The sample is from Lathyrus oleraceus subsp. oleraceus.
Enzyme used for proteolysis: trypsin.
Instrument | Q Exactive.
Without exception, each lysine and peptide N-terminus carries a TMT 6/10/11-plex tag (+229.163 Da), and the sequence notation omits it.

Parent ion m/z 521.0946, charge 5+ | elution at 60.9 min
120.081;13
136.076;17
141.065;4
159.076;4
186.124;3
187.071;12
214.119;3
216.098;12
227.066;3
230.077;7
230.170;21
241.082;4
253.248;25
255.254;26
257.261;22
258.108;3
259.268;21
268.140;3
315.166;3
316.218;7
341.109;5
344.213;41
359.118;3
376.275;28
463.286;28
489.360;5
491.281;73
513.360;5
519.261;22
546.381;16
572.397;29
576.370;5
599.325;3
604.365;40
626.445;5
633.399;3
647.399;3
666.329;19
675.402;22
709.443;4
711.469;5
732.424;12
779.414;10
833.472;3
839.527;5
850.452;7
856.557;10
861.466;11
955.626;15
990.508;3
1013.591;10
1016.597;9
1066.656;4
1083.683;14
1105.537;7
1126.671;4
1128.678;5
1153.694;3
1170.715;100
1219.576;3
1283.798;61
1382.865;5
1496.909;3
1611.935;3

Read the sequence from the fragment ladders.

The precursor m/z of 521.0946 at charge 5+ translates to a neutral mass of 2600.437 Da.

y fragments, read from the C-terminus, starting with one water and one proton (19.018):
y1 376.275: +357.257 = K(+229.16)
y3 572.397: +196.122 = a gap that fits P + V (order open)
y5 856.557: +284.160 = a gap that fits Q + R (order open)
y6 955.626: +99.069 = V
y7 1083.683: +128.057 = Q
y8 1170.715: +87.032 = S
y9 1283.798: +113.083 = L/I
y10 1382.865: +99.067 = V
y11 1496.909: +114.044 = N
y12 1611.935: +115.026 = D
Last y ion to whole peptide (MH+): 989.51 = an unread stretch

From the N-terminus, the b series, with one proton (1.007) as its origin:
b1 344.213: +343.206 = N with the terminal +229.16
b2 491.281: +147.068 = F
b3 604.365: +113.084 = L/I
b4 675.402: +71.037 = A
b5 732.424: +57.022 = G
b6 861.466: +129.042 = E
b7 990.508: +129.042 = E
b8 1105.537: +115.029 = D
b9 1219.576: +114.039 = N

Putting the steps together: NFLAGEEDNVLSQV[gap 284.160][gap 196.122]K. This is not a full sequence. Mass does not tell L from I, so L stands for either.

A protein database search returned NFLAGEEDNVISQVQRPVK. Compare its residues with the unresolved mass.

Gap 284.160 -> QR (284.160)
Gap 196.122 -> PV (196.121)
Calculated mass 2600.433 Da; observed 2600.437 Da.

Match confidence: very high
Peak labels: 376.275 is y1+ +K, 572.397 is y3+ +PV, 856.557 is y5+ +QR, 955.626 is y6+ +V, 1083.683 is y7+ +Q, 1170.715 is y8+ +S, 1283.798 is y9+ +I, 1382.865 is y10+ +V, 1496.909 is y11+ +N, 1611.935 is y12+ +D, 344.213 is b1+ +N, 491.281 is b2+ +F, 604.365 is b3+ +L, 675.402 is b4+ +A, 732.424 is b5+ +G, 861.466 is b6+ +E, 990.508 is b7+ +E, 1105.537 is b8+ +D, 1219.576 is b9+ +N, 711.469 is y4-NH3+, 839.527 is y5-NH3+, 1066.656 is y7-NH3+, 1153.694 is y8-NH3+, 633.399 is y9-H2O++, 316.218 is a1+, 463.286 is a2+, 576.370 is a3+, 833.472 is a6+, 159.076 is int. GE-CO, 186.124 is int. NV-CO, 187.071 is int. GE, 214.119 is int. NV, 216.098 is int. SQ, 230.077 is int. DN, 258.108 is int. AGE, 315.166 is int. SQV, 341.109 is int. EDN-H2O, 359.118 is int. EDN, 120.081 is imm F, 230.170 is cleaved tag
Probable co-eluting peptide: SSDFLAYGIK (3+, m/z 520.30): 489.360 is y2+, 519.261 is b3+, 546.381 is y3+, 666.329 is b4+, 709.443 is y4+, 779.414 is b5+, 850.452 is b6+